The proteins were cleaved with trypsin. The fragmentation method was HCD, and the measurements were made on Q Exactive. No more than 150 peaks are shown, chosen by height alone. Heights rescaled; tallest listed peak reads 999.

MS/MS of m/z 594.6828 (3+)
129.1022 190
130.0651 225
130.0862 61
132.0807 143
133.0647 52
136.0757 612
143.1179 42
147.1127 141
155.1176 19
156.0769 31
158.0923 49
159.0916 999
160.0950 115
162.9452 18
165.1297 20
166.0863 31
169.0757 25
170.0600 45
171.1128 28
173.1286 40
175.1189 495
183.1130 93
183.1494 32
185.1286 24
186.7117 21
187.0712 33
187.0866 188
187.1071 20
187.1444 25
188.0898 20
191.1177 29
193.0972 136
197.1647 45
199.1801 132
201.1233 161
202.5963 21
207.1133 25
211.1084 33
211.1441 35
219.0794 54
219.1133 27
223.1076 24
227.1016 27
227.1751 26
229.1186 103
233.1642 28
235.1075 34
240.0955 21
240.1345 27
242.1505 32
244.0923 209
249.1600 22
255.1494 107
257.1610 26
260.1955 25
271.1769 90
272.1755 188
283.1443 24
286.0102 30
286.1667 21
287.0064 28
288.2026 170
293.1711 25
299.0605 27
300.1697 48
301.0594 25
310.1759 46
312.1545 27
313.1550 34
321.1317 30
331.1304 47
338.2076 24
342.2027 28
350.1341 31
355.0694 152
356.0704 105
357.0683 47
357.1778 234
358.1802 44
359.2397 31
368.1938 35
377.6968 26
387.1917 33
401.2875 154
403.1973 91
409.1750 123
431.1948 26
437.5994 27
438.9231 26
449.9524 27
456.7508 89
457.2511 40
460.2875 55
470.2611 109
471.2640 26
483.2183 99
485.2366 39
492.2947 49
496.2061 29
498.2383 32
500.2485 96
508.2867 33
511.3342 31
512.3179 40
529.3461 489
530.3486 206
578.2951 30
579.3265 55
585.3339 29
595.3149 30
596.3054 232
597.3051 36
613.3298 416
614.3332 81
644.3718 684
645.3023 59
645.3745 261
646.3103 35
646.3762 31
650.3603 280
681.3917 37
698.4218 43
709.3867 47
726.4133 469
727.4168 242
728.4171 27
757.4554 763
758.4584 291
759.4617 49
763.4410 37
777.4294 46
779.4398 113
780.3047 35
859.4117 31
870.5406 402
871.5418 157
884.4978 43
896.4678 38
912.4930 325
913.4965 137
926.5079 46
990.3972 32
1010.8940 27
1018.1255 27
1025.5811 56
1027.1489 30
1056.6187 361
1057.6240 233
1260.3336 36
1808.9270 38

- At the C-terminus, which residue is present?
  R = arginine.

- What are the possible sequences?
  KQENLIWILDQILR 99%

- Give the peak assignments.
  W immonium at 159.0916, y6 at 757.4554, y5 at 644.3718, y1 at 175.1189, y4 at 529.3461, b6 at 726.4133, b5 at 613.3298, y7 at 870.5406, y8 at 1056.6187, b7 at 912.4930, y6 M+1 at 758.4584, y5 M+1 at 645.3745, b6 M+1 at 727.4168, internal-ENL at 357.1778, y8 M+1 at 1057.6240, b5-NH3 at 596.3054, internal-EN at 244.0923, y4 M+1 at 530.3486, internal-IW-CO at 272.1755, y2 at 288.2026, internal-LD-CO at 201.1233, y7 M+1 at 871.5418, y3 at 401.2875, b7 M+1 at 913.4965, internal-LI-CO at 199.1801, W immonium M+1 at 160.0950, internal-ENLI at 470.2611, internal-LD at 229.1186, b4-NH3 at 483.2183, b4 at 500.2485, y2-NH3 at 271.1769, b7^2 at 456.7508, b5 M+1 at 614.3332, b8 at 1025.5811, y1-NH3 at 158.0923, y6 M+2 at 759.4617, internal-IW at 300.1697, b6-NH3 at 709.3867, internal-ENL M+1 at 358.1802, a6 at 698.4218, a7 at 884.4978, y4-NH3 at 512.3179, b7^2 M+1 at 457.2511, internal-QENL at 485.2366, y12^2 at 763.4410, b5-NH3 M+1 at 597.3051, b3-H2O at 368.1938, internal-QI at 242.1505, y5 M+2 at 646.3762, y4-H2O at 511.3342, a5 at 585.3339, internal-ILD at 342.2027, b2-NH3 at 240.1345, b6 M+2 at 728.4171, internal-ENLI M+1 at 471.2640, b2 at 257.1610, internal-LI at 227.1751